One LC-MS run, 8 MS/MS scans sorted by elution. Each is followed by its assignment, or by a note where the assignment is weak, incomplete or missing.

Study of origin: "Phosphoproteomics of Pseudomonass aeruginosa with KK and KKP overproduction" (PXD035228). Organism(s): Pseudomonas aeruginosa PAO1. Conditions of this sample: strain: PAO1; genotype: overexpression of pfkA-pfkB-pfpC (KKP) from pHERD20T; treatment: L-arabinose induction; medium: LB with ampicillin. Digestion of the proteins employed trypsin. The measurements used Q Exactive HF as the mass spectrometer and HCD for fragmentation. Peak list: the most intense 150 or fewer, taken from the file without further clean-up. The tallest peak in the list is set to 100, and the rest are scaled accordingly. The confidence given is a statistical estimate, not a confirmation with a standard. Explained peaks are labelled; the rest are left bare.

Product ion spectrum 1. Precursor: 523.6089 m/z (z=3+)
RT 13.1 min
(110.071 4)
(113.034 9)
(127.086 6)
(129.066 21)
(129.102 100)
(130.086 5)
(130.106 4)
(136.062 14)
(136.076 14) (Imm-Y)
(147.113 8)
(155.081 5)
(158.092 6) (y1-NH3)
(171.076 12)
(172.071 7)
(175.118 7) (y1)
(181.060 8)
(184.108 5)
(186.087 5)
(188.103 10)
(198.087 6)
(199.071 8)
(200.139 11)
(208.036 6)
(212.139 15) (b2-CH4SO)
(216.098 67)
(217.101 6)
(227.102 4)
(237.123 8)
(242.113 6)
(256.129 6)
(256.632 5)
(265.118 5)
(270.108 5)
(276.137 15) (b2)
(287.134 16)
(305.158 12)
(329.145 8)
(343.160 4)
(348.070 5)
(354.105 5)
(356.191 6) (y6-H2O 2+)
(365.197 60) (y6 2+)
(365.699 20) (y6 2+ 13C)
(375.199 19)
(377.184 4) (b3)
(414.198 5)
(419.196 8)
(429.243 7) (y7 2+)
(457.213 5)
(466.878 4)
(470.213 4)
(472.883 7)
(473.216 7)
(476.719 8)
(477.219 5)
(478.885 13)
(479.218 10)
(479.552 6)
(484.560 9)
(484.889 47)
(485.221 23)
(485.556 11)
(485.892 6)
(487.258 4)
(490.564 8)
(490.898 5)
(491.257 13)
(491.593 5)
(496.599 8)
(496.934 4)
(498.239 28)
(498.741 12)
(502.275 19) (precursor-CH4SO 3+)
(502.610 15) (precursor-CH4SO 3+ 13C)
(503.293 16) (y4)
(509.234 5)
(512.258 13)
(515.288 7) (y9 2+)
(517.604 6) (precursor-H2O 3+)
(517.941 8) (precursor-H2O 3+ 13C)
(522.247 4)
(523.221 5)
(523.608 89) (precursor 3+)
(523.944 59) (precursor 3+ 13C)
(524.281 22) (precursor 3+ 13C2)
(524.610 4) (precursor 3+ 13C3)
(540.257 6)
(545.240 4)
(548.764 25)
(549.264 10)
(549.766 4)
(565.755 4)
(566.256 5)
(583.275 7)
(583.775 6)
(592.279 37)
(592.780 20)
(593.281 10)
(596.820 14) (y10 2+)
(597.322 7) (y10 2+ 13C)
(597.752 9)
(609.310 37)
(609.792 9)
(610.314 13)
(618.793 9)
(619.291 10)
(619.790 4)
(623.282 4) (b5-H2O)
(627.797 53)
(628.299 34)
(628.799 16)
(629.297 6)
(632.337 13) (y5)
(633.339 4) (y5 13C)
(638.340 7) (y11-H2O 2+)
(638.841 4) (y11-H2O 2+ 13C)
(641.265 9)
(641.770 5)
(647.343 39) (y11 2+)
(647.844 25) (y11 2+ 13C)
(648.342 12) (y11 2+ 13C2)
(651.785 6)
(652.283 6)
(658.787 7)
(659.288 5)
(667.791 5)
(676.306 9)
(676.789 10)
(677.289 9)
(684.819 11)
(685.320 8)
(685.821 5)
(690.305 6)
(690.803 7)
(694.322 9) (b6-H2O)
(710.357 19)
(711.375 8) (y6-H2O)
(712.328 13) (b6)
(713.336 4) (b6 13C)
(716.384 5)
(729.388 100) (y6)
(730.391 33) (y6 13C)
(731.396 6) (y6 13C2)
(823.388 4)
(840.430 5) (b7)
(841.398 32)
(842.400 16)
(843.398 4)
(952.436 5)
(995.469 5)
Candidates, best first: {"M(+15.99)KTYTAKPETVQR": "99%"}
Mass error: +1.3 ppm; Cleavages seen: 8 of 12

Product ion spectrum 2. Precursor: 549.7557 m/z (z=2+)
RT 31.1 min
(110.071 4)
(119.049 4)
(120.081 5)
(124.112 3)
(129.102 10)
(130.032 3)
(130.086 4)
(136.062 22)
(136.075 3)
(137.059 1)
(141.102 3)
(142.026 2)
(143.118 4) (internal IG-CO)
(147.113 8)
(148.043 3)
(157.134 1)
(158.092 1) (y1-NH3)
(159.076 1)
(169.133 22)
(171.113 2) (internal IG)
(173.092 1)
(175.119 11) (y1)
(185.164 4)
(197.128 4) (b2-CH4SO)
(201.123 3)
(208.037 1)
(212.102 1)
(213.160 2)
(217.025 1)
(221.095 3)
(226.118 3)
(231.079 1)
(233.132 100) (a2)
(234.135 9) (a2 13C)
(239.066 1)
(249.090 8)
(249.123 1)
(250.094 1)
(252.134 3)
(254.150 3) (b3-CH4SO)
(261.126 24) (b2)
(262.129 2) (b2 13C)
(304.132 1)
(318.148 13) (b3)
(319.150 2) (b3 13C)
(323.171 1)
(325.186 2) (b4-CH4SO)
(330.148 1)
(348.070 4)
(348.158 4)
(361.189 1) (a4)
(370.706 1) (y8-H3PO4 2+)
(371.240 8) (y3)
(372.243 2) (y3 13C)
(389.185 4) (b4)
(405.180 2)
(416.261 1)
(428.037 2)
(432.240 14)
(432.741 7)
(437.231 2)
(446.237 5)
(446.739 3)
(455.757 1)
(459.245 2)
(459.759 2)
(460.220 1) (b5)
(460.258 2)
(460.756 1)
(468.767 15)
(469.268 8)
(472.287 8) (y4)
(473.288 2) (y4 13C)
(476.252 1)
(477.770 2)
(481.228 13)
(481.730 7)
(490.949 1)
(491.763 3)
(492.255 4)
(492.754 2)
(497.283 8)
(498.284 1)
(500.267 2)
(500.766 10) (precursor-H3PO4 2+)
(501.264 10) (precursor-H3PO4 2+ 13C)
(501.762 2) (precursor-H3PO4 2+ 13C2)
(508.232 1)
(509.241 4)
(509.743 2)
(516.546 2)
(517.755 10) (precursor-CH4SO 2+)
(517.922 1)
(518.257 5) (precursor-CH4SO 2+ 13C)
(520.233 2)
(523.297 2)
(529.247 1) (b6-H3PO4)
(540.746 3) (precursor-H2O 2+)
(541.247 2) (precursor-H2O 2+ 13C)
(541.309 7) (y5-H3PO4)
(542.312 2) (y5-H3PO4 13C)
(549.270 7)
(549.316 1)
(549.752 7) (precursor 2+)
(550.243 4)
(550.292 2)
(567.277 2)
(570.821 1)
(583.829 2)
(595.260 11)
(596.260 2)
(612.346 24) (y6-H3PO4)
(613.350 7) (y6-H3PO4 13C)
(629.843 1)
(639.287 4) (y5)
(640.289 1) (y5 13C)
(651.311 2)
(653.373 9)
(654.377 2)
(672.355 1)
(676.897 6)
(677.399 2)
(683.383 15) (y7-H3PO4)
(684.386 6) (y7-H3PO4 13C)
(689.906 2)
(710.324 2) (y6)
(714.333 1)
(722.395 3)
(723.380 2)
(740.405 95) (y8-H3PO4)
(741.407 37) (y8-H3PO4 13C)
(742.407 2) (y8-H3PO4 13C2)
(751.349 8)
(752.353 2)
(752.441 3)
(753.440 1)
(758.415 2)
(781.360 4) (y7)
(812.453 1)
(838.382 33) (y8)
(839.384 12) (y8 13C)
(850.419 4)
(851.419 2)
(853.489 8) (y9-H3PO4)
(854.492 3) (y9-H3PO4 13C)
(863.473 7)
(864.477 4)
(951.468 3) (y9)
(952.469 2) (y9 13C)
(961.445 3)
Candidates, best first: {"M(+15.99)IGAAS(+79.97)TPVR": "95%"}
Mass error: +2.5 ppm; Cleavages seen: 8 of 9

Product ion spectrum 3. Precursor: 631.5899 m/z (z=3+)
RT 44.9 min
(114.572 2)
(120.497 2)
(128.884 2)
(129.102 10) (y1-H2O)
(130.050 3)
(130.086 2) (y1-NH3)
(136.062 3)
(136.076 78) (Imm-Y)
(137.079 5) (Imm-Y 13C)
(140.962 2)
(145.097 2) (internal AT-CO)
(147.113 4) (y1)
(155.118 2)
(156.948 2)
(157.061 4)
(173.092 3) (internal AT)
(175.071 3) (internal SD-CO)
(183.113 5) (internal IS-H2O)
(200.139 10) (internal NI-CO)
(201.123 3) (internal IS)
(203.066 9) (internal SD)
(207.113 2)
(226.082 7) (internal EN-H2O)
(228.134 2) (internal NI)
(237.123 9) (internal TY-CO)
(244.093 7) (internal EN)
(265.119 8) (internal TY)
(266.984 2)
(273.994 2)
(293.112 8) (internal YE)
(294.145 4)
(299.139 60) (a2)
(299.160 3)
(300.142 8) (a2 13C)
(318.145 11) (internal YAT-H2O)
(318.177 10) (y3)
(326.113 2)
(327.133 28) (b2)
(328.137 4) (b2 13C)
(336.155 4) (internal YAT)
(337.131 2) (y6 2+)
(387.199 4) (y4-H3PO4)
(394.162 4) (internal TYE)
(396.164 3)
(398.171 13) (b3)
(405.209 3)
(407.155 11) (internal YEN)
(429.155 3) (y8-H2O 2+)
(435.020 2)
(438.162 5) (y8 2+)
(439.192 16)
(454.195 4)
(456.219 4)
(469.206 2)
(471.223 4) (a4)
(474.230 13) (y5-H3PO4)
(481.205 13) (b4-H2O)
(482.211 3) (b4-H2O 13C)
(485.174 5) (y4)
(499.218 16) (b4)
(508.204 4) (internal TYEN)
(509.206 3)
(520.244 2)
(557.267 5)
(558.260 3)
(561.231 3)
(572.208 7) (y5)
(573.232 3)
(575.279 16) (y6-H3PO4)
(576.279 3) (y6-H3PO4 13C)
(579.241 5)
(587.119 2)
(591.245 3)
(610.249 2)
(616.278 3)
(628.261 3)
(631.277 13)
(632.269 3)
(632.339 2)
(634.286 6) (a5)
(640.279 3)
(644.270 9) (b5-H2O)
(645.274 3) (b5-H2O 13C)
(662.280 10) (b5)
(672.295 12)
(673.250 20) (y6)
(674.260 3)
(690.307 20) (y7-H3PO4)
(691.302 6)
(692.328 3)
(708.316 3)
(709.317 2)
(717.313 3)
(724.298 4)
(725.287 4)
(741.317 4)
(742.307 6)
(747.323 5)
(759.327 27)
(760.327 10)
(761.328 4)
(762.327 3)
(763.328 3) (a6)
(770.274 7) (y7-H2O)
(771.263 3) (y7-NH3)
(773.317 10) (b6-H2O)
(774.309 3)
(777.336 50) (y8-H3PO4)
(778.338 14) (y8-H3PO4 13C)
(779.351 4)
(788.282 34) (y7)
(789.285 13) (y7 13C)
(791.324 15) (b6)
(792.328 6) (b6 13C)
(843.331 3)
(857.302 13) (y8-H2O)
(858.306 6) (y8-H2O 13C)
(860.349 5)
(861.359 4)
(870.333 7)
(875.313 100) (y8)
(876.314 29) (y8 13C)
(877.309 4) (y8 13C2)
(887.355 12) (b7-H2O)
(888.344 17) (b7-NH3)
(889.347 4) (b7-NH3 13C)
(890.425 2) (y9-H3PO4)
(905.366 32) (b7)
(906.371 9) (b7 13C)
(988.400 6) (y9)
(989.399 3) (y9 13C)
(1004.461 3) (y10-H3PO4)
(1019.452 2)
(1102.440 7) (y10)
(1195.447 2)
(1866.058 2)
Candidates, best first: {"YYATYENISDTSS(+79.97)GNK": "70%", "YYATYENISDTS(+79.97)SGNK": "30%"}
The peaks do not settle the modification site.

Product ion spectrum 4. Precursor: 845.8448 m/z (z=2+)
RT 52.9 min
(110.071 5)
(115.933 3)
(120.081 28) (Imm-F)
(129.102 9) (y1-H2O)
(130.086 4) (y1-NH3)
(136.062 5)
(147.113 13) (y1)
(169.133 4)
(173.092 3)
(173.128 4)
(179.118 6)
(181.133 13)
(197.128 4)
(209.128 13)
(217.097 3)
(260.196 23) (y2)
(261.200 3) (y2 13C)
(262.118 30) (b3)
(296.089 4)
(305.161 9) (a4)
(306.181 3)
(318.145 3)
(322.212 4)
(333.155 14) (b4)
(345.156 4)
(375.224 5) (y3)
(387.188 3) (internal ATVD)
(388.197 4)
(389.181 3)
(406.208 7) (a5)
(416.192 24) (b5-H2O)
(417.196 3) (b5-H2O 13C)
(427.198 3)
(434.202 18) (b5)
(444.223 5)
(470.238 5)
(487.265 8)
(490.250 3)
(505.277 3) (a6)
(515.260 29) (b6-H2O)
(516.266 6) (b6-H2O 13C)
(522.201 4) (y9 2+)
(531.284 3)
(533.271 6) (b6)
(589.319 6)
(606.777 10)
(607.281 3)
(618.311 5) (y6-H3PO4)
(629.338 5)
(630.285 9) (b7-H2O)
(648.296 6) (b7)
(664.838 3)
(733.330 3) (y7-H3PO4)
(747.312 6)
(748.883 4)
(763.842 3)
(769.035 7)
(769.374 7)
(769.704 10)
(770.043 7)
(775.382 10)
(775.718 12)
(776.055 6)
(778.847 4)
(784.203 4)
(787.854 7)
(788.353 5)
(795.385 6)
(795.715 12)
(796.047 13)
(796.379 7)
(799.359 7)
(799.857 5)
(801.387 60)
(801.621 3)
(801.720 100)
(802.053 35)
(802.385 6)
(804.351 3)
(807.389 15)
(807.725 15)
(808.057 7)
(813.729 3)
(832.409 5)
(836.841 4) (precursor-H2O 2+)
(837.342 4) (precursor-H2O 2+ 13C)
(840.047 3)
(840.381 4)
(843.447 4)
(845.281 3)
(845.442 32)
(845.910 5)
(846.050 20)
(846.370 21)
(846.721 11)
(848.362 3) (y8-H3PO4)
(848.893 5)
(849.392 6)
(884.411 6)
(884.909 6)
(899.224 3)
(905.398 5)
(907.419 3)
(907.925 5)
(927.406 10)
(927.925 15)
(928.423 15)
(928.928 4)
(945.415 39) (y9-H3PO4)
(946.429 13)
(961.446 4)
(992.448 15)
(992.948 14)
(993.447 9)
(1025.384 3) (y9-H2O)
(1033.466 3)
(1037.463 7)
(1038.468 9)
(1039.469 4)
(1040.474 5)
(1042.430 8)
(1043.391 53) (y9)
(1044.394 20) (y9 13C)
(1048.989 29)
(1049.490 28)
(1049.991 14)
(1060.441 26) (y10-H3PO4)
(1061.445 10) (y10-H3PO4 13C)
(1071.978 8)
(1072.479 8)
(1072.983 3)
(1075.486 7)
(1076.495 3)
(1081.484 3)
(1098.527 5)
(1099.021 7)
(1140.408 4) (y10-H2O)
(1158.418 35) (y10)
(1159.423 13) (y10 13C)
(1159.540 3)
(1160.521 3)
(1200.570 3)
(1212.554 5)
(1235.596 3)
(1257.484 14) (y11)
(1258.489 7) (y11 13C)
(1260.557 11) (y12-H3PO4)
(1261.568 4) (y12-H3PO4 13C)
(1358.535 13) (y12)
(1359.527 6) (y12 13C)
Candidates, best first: {"GGFATVDPDDS(+79.97)SSDIK": "40%", "GGFATVDPDDSSS(+79.97)DIK": "30%", "GGFATVDPDDSS(+79.97)SDIK": "25%"}
The peaks do not settle the modification site.

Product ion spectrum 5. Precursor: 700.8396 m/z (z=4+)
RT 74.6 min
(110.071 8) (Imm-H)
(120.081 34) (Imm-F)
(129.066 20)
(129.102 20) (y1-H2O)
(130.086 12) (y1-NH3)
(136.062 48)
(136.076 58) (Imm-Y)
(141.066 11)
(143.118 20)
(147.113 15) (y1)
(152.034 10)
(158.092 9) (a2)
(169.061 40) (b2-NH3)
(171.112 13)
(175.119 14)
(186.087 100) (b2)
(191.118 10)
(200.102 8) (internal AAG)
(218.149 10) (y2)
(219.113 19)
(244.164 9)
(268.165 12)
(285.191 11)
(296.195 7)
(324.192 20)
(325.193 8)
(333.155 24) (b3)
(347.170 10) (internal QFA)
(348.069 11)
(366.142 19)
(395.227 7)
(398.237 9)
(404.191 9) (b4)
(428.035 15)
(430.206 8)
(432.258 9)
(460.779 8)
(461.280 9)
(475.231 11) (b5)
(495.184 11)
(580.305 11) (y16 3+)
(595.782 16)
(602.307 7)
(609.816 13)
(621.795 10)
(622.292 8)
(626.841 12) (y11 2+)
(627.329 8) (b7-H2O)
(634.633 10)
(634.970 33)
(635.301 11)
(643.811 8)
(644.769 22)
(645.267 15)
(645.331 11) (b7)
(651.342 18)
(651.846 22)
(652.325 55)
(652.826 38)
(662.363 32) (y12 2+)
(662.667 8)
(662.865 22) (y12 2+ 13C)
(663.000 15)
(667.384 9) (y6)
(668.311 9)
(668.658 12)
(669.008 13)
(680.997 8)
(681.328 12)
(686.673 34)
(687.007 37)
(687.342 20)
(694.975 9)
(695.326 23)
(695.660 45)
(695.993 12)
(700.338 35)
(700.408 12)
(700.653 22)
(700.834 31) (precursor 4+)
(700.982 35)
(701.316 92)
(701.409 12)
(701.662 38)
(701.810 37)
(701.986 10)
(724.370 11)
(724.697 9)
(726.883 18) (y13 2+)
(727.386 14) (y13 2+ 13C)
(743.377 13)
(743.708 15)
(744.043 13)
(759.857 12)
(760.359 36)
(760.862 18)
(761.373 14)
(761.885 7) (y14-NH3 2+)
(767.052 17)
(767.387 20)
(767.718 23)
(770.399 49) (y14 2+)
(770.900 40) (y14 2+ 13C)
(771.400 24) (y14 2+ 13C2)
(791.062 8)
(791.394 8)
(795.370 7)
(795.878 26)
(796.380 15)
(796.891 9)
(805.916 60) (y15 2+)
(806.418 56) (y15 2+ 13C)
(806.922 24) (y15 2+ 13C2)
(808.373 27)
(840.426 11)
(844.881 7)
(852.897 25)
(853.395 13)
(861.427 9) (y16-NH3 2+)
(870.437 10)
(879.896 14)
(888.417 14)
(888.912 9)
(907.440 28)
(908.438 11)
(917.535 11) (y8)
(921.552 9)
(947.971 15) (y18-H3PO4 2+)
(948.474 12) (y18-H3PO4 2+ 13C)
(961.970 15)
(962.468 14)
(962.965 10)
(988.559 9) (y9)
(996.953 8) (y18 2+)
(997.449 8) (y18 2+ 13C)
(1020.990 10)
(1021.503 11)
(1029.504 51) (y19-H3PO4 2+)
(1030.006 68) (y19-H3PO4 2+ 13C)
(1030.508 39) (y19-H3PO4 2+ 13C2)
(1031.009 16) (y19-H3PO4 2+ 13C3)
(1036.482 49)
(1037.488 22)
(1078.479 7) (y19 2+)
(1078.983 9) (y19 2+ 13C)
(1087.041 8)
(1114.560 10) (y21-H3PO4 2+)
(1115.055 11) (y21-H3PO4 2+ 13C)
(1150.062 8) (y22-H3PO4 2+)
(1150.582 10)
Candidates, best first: {"GQFAAGIYS(+79.97)SQASEATYAHLHQLAAK": "50%", "GQFAAGIYSS(+79.97)QASEATYAHLHQLAAK": "40%"}
The peaks do not settle the modification site.

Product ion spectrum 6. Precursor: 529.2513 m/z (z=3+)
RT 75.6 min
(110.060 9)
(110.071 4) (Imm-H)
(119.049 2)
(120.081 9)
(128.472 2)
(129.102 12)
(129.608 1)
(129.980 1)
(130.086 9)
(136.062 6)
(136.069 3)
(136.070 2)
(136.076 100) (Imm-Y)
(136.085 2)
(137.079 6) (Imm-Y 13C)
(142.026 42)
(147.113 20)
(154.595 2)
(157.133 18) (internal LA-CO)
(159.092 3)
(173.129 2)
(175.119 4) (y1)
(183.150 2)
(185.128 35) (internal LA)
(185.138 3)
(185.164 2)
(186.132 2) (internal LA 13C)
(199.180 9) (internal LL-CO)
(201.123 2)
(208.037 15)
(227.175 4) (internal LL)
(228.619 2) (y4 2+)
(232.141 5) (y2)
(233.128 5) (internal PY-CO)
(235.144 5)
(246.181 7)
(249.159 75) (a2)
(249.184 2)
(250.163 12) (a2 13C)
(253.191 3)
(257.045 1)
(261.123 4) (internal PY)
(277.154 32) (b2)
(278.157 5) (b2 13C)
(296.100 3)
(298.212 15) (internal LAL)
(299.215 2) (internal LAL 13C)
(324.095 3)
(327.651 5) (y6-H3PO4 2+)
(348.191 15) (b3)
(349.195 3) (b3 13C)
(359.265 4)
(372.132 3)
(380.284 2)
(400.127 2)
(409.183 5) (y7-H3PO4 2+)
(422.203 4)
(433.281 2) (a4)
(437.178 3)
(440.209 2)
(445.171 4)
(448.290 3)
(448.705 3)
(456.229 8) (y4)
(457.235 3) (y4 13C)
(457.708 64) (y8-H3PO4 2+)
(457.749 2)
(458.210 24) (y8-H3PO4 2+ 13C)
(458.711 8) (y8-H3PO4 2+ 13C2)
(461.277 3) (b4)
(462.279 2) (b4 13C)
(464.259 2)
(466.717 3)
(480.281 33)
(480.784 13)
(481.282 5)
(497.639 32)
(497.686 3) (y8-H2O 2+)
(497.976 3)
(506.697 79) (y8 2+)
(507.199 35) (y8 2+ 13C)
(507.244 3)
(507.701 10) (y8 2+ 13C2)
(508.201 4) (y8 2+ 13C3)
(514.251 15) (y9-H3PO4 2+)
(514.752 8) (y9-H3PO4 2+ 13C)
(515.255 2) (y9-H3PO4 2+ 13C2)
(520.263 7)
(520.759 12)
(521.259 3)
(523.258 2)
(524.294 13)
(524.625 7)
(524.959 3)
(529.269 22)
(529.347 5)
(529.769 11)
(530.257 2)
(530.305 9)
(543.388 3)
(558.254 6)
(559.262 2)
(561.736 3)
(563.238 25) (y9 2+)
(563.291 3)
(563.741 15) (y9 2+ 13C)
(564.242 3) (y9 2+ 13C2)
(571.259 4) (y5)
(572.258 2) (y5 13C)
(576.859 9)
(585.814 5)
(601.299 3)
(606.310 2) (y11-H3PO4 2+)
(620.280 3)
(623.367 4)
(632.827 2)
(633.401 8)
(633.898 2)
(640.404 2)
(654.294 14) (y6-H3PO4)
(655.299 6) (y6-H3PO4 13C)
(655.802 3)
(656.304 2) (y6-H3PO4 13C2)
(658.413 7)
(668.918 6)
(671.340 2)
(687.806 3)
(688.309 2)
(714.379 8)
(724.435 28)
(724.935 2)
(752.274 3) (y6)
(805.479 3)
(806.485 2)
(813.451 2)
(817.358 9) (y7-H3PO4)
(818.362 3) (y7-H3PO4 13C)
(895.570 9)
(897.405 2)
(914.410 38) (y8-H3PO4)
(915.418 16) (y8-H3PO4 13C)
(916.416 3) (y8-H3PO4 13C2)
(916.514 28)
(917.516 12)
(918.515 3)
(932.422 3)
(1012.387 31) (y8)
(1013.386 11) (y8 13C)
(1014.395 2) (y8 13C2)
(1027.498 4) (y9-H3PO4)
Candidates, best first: {"YLALLPYT(+79.97)DSHGR": "99%"}
Mass error: -1.1 ppm; Cleavages seen: 9 of 12

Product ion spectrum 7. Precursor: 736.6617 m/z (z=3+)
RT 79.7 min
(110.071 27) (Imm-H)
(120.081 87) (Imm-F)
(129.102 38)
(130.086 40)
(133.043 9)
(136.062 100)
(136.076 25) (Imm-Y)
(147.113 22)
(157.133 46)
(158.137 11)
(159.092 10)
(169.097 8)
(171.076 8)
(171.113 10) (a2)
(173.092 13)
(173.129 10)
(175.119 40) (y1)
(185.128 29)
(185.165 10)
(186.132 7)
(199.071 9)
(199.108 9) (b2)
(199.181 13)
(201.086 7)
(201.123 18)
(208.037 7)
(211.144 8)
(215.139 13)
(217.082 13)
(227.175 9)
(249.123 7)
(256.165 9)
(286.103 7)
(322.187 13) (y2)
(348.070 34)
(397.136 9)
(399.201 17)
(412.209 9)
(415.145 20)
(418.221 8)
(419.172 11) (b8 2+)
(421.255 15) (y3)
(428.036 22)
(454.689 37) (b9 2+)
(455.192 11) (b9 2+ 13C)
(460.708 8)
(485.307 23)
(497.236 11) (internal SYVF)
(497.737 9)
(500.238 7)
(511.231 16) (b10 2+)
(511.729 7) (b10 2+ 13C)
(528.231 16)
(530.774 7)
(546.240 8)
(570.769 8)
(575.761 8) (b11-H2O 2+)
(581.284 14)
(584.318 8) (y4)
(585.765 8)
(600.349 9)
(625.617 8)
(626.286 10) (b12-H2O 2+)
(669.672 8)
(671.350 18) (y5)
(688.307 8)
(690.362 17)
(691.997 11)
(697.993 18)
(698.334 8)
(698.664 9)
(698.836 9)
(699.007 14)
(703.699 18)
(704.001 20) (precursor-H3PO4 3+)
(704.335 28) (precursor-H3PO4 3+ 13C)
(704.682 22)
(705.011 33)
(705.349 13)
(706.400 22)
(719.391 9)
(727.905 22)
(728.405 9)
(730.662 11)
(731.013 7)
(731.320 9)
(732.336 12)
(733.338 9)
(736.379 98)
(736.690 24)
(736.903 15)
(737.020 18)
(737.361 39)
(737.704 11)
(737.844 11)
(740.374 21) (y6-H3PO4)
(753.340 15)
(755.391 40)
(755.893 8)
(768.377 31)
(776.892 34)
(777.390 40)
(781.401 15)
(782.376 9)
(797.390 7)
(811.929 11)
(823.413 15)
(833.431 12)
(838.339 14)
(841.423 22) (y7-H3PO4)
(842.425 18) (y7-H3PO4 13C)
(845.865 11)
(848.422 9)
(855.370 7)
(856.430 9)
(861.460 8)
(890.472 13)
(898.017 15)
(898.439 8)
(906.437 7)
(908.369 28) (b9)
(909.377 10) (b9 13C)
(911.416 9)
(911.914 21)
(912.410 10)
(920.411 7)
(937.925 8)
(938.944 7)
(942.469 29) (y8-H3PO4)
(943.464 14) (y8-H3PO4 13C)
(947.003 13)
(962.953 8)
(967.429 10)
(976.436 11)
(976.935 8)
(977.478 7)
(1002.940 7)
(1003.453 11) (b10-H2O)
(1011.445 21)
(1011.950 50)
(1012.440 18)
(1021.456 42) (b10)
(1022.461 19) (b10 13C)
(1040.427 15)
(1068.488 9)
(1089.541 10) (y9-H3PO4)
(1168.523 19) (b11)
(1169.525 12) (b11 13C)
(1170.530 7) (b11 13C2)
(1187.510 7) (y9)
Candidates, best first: {"TPEGEHGEALFTTS(+79.97)SYVFR": "95%"}
Mass error: +2.7 ppm; Cleavages seen: 10 of 18

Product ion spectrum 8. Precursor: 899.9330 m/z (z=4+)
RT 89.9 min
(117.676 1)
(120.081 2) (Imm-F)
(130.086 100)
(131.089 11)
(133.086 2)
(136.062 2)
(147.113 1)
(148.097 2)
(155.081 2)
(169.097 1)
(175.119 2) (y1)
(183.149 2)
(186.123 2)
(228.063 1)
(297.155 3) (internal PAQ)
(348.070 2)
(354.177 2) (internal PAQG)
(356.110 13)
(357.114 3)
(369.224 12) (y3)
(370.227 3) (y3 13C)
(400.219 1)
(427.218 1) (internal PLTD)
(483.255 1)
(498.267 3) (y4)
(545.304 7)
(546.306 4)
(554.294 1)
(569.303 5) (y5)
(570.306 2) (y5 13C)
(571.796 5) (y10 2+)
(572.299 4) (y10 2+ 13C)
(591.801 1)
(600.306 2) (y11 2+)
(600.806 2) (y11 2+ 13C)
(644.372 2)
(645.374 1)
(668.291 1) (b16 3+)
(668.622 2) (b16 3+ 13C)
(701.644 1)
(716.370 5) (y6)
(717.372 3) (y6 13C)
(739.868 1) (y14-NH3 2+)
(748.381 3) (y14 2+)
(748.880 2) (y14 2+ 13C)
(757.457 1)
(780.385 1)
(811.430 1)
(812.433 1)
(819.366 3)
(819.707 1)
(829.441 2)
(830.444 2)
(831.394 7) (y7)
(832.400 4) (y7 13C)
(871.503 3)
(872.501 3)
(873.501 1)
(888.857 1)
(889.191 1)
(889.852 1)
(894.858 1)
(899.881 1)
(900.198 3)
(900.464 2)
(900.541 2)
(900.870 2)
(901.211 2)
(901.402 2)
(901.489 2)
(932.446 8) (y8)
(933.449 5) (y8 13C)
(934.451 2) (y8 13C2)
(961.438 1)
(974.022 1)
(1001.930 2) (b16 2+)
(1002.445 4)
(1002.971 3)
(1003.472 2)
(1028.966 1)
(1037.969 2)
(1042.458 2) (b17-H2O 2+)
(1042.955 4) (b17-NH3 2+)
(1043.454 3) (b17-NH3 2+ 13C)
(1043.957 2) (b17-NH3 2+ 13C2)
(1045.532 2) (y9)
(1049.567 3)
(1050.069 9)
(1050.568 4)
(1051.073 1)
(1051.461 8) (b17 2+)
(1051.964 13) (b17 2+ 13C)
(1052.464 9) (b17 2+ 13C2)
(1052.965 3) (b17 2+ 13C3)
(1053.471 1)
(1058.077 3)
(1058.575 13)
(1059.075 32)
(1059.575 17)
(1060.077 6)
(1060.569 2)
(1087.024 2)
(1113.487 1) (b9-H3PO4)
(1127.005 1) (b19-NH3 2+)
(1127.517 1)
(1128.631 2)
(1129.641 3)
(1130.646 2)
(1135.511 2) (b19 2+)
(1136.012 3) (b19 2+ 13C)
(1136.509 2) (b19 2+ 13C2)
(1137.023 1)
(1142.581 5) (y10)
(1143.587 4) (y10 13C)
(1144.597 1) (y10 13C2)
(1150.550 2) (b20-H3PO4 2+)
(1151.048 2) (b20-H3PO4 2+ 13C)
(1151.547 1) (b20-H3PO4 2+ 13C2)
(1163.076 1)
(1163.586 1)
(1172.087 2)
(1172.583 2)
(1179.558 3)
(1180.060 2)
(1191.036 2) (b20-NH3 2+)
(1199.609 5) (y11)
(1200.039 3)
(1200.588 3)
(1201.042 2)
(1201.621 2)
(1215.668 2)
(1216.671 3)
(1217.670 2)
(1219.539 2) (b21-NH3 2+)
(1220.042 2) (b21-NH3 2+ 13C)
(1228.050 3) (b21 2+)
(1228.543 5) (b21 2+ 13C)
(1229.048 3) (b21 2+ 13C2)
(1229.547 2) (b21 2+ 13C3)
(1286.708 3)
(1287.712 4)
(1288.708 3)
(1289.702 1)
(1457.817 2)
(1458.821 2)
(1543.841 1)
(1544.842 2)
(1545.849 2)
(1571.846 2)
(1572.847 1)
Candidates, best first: {"EYHEDEKT(+79.97)VLLDHQGQVPAQGPLTDFAEPPR": "70%", "EY(+79.97)HEDEKTVLLDHQGQVPAQGPLTDFAEPPR": "15%"}
The peaks do not settle the modification site.